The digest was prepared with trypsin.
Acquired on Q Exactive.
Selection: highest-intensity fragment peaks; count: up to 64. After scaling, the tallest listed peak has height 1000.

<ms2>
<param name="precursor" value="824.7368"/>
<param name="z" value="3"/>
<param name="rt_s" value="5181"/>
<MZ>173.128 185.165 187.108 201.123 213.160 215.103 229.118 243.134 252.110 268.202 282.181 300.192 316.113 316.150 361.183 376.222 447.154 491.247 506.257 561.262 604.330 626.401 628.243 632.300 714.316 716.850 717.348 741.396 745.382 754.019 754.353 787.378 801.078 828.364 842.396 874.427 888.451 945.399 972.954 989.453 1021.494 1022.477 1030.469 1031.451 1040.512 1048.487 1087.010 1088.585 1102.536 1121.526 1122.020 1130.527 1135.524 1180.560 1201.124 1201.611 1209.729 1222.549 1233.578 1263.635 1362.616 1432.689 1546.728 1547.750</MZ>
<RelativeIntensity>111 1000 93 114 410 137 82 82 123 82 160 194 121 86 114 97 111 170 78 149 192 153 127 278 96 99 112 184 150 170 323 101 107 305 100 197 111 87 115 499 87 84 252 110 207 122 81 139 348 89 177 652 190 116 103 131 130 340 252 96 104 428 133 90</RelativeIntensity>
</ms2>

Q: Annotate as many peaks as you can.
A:
ion	m/z
y3+ +QTK	376.222
y4+ +D	491.247
y5+ +L	604.330
y6+ +H	741.396
y7+ +F	888.451
y8+ +C[+57.0215]	1048.487
y9+ +S	1135.524
y10+ +S	1222.549
y12+ +PL	1432.689
y12++	716.850
y13+ +N	1546.728
y14++ +H	842.396
y16++ +FN	972.954
y17++ +D	1030.469
y18++ +I	1087.010
y19++ +S	1130.527
y19+++	754.019
b2+ +LV	213.160
b3+ +S	300.192
b9+	1040.512
y19-H2O++	1121.526
y19-NH3++	1122.020
b3-H2O+	282.181
a2+	185.165
internal-SI-CO	173.128
internal-VS	187.108
internal-SI	201.123
internal-ID	229.118
internal-NH	252.110
internal-SID	316.150
y12++ isotope	717.348
y19+++ isotope	754.353

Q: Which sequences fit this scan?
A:
1. LVSIDFNHNPLSSC[+57.0215]FHLDQTK, probability 99%
Apparently also in the isolation window: VDAEMLDEIAAEARD (2+), giving b2+ 215.103, y3+ 361.183, y5+ 561.262, y6+ 632.300, y7+ 745.382, y8+ 874.427, y9+ 989.453, y10+ 1102.536, y11+ 1233.578, y12+ 1362.616